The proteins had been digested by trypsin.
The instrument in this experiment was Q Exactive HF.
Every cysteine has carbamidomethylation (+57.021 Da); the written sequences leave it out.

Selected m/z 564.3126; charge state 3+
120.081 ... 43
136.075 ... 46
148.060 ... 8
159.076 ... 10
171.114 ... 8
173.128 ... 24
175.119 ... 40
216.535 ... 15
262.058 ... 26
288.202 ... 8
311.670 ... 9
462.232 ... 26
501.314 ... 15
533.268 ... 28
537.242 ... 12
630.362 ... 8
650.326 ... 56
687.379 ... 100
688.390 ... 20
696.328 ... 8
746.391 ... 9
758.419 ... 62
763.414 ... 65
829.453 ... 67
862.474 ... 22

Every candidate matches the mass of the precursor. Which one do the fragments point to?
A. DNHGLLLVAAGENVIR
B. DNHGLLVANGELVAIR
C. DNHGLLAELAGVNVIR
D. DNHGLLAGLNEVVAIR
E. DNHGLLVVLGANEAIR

Option A.

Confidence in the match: 99%
Labelled peaks:
171.114	GL internal
175.119	y1
288.202	y2
501.314	y4
537.242	b5
630.362	y5
650.326	b6
687.379	y6
746.391	b7-NH3
758.419	y7
763.414	b7
829.453	y8
862.474	b8